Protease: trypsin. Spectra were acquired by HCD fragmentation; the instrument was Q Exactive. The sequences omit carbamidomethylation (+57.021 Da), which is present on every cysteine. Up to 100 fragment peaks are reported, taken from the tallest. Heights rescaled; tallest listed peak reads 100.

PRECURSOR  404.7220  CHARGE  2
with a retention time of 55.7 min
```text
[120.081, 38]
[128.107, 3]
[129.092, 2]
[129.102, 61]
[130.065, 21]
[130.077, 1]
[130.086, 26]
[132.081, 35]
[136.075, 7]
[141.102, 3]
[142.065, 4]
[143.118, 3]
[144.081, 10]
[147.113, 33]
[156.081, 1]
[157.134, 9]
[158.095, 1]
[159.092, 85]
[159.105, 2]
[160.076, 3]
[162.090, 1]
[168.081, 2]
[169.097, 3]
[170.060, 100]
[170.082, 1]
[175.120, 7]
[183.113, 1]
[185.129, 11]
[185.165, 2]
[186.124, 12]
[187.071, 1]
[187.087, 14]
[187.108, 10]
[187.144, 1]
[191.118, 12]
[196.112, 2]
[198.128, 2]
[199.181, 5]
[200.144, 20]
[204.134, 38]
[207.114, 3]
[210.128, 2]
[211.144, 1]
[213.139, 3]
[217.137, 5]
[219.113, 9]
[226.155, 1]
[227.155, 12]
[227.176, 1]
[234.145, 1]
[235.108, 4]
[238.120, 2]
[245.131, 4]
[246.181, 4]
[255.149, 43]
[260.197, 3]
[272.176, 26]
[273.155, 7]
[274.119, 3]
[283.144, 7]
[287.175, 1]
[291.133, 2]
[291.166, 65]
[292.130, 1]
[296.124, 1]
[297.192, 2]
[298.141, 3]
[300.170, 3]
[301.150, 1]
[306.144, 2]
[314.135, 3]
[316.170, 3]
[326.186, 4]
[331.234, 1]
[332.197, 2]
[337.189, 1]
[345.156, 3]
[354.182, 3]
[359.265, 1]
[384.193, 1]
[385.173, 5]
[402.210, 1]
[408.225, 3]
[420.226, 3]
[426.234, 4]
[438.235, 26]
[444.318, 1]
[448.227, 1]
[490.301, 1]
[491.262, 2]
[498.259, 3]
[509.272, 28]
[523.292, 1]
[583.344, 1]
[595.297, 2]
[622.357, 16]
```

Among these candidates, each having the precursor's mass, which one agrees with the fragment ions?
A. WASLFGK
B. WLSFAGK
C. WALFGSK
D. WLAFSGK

(D)
Matched fragment ions of the b and y series: 4 for A, 5 for B, 5 for C and 7 for D.

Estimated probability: 0.99
Explained peaks: 120.081: imm F, 129.102: y1-H2O, 130.086: y1-NH3, 147.113: y1, 157.134: internal LA-CO, 159.092: imm W, 185.129: internal LA, 186.124: y2-H2O, 187.108: y2-NH3, 191.118: internal AF-CO, 204.134: y2, 207.114: internal FS-CO, 219.113: internal AF, 235.108: internal FS, 272.176: a2, 273.155: y3-H2O, 274.119: internal FSG-H2O, 291.166: y3, 292.130: internal FSG, 300.170: b2, 306.144: internal AFS, 332.197: internal LAF, 420.226: y4-H2O, 438.235: y4, 491.262: y5-H2O, 509.272: y5, 622.357: y6
Likely also present: KPAEPLMIAIK (3+), giving 226.155: b2, 260.197: y2, 297.192: b3, 331.234: y3, 426.234: b4, 444.318: y4, 523.292: b5